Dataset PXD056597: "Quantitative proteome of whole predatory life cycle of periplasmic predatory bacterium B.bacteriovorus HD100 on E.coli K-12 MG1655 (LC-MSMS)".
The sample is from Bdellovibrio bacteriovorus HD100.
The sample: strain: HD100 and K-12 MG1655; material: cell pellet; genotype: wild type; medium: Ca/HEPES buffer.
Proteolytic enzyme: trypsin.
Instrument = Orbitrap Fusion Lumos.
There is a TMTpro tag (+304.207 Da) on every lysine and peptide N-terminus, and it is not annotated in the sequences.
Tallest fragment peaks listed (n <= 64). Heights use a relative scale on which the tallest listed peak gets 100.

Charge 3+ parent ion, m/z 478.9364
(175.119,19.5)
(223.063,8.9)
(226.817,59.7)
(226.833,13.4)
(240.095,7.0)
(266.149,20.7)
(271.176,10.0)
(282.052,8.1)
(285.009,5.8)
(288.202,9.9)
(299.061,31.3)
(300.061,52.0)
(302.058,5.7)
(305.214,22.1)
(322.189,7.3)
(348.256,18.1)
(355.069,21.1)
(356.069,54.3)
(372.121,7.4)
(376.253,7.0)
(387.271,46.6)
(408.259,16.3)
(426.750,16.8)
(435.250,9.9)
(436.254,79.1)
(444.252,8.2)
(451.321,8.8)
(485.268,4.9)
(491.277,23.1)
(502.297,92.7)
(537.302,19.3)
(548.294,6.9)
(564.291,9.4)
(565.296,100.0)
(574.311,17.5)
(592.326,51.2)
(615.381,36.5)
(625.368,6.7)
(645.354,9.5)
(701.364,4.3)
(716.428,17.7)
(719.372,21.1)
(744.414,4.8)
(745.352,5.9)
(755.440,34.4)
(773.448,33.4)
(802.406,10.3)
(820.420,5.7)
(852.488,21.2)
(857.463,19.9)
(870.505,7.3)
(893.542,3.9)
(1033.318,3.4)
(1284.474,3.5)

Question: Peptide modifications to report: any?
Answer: None.

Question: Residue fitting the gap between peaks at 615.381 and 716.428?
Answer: The gap is 101.047, which matches threonine (T), residue mass 101.048.

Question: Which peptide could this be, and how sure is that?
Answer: {"MEPGTIDVIR": "99%"}

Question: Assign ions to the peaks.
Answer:
175.119: y1
288.202: y2
387.271: y3
502.297: y4
615.381: y5
716.428: y6
773.448: y7
870.505: y8
436.254: b1
565.296: b2
719.372: b4
820.420: b5
271.176: y2-NH3
485.268: y4-NH3
755.440: y7-H2O
852.488: y8-H2O
426.750: y8-H2O++
701.364: b4-H2O
802.406: b5-H2O
408.259: a1
537.302: a2
305.214: cleaved tag

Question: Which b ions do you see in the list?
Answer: b1, b2, b4 and b5.

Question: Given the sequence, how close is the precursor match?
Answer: That is an error of +0.1 ppm, since the calculated m/z is 478.9364.

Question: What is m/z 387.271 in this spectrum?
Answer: At m/z 387.271: y3, corresponding to the last 3 residues (VIR), charge 1+.

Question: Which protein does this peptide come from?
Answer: Endonuclease/exonuclease/phosphatase domain-containing protein (Bd2360, Q6MKM8), residues 322 to 331.